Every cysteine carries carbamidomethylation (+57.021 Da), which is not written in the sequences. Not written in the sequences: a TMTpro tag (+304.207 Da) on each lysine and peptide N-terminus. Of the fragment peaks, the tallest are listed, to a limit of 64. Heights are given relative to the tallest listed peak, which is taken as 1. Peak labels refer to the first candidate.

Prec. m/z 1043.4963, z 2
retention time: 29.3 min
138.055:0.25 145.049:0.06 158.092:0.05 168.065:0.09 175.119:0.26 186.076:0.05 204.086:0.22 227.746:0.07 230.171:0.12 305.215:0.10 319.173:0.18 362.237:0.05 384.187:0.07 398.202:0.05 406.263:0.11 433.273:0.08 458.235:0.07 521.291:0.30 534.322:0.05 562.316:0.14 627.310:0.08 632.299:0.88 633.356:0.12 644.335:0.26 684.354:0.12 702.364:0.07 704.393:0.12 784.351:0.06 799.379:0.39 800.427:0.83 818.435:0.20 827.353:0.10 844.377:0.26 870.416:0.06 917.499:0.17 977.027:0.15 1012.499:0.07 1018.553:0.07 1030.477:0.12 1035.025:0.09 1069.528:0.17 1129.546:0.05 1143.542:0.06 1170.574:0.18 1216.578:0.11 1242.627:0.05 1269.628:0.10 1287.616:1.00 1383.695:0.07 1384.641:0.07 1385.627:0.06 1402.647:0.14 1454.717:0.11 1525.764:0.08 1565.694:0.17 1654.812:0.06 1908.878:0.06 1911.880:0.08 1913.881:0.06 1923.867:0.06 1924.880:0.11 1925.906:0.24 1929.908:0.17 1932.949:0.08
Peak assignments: 158.092 is y1-NH3+; 175.119 is y1+; 305.215 is intact tag; 384.187 is y3-NH3+; 406.263 is b1+; 458.235 is y4+; 521.291 is b2+; 632.299 is y6+; 684.354 is b3+; 799.379 is b4+; 827.353 is y8-NH3+; 844.377 is y8+; 870.416 is b5+; 1030.477 is y10+; 1129.546 is y11+; 1143.542 is b8+; 1216.578 is y12+; 1242.627 is b9+; 1287.616 is y13+; 1384.641 is y14-H2O+; 1385.627 is y14-NH3+; 1402.647 is y14+; 1565.694 is y15+; 1911.880 is b16+
Proposed peptides:
  TDYN(+0.98)ASVSVPDSSGPER | 99%
Elemental formula: C81[13C]7H137N21[15N]2O35 | Calculated monoisotopic mass: 2084.9823 Da | Bonds covered: 12 of 16 | Protein: Heterogeneous nuclear ribonucleoprotein K (HNRNPK, P61978) | Protein's organism: Homo sapiens

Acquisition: The sample was taken from Homo sapiens. The sample: material: cells. The digesting enzyme was trypsin. Which fragmentation method? HCD.